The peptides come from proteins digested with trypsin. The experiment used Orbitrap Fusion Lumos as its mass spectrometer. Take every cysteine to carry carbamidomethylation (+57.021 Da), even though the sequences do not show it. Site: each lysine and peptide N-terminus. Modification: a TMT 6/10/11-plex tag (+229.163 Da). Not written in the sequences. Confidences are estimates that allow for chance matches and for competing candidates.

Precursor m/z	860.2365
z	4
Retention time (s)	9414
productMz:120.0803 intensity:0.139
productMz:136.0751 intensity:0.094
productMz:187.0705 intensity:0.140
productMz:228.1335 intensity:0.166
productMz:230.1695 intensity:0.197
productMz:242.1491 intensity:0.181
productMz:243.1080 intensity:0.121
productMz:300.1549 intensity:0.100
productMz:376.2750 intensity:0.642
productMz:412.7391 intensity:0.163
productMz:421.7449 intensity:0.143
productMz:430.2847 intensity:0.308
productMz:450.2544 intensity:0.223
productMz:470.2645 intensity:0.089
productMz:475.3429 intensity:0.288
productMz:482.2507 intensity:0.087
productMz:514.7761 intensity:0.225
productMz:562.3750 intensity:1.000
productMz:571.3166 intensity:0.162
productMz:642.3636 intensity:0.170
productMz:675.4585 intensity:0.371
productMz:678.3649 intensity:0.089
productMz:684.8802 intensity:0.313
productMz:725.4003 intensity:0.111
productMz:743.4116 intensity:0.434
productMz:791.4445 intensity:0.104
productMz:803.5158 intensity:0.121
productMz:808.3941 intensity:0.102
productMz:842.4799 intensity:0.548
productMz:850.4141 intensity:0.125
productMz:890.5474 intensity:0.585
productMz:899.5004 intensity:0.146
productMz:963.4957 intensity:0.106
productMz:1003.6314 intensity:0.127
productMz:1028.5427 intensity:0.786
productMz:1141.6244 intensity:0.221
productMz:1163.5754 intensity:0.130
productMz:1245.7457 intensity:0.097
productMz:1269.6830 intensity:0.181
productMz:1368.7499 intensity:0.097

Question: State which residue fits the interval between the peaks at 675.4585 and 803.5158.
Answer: It works out to 128.0573, which fits glutamine (Q) (residue mass 128.0586).

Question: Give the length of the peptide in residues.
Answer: A total of 27 residues.

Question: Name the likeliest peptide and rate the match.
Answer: SIPDTVGELQVIELNLNQNQISQISVK (confident)

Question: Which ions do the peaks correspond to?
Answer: 562.3750 (y3), 1028.5427 (b8), 376.2750 (y1), 890.5474 (y6), 842.4799 (b6), 743.4116 (b5), 675.4585 (y4), 430.2847 (b2), 475.3429 (y2), 1141.6244 (b9), 230.1695 (cleaved tag), 1269.6830 (b10), 242.1491 (internal LQ), 642.3636 (b4), 228.1335 (internal QV), 899.5004 (b7), 187.0705 (internal GE), 1003.6314 (y7), 803.5158 (y5), 243.1080 (internal NQ), 725.4003 (b5-H2O), 300.1549 (internal GEL), 1368.7499 (b11), 470.2645 (internal ELQV)

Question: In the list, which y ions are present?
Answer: y1, y2, y3, y4, y5, y6 and y7.

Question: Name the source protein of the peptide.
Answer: Leucine rich repeat containing 57 (LRRC57, A0ABI7XS16), residues 145 to 171.

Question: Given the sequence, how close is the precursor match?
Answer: The calculated m/z comes out at 860.2368, for an error of -0.4 ppm.

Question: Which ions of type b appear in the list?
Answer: b2, b4, b5, b6, b7, b8, b9, b10 and b11.